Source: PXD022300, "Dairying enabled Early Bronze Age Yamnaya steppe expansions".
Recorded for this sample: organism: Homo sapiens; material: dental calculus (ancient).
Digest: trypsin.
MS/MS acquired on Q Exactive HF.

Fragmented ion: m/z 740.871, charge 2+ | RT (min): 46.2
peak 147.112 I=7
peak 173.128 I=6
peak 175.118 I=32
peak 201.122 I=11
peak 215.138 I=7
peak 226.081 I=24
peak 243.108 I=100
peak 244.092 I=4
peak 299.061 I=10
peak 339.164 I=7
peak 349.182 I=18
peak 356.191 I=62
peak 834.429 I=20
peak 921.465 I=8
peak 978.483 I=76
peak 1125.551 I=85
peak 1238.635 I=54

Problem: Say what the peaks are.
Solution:
m/z 175.118: y1 +R
m/z 349.182: y3 +SS
m/z 834.429: y8
m/z 921.465: y9 +S
m/z 978.483: y10 +G
m/z 1125.551: y11 +F
m/z 1238.635: y12 +L
m/z 243.108: b2 +NQ
m/z 356.191: b3 +L
m/z 226.081: b2-NH3
m/z 339.164: b3-NH3
m/z 173.128: int(TV-CO)
m/z 201.122: int(TV)

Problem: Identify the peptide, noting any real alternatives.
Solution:
1. NQLFGSGTVLDSSR - high, 99%

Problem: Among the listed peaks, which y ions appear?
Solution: y1, y3, y8, y9, y10, y11 and y12.

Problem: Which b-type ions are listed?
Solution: b2 and b3.

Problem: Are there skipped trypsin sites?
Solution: It has none.

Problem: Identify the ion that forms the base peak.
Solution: At m/z 243.108: b2, corresponding to the first 2 residues (NQ), charge 1+.